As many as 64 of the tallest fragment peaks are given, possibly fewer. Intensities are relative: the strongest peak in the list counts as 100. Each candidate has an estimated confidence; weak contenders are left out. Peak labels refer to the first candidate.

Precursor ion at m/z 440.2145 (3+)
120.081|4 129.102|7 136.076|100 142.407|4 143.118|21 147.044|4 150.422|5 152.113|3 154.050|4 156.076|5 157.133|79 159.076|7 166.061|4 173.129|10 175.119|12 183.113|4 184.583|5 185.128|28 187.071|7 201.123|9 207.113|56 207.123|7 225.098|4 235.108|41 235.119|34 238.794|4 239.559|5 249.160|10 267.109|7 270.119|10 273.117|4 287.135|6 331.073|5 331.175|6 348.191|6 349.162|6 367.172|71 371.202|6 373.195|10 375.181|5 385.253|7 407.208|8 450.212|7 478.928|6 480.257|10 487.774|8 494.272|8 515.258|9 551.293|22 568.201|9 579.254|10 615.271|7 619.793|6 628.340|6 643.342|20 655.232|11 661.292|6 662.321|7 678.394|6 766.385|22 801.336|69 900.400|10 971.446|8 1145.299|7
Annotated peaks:
371.202	y3
615.271	y5
801.336	y7
900.400	y8
971.446	y9
185.128	b2
348.191	b3
129.102	y1-18
157.133	a2
136.076	imm. Y
Possible identities:
1) ALYAVGEDEHSK: 99%
Modifications: none; Theoretical neutral mass: 1317.6201 Da; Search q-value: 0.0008; Protein's organism: Candidatus Thiodictyon; Neutral mass: 1317.622 Da; Order not fixed by the main ion series: A1-L2, G6-E7, D8-E9, H10-K12

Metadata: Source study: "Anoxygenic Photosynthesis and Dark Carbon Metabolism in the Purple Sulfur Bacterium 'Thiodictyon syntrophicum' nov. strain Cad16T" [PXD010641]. Sampled organism(s): Candidatus Thiodictyon syntrophicum str. Cad16. Sample conditions: strain: Cad16T; genome: GCA_002813775.1; material: cells from in situ dialysis bag culture; medium: autotrophic Pfennig's medium II; setting: Lake Cadagno chemocline, in situ. Proteins were proteolysed with trypsin. Instrument used: Q Exactive. Fragmentation used: HCD.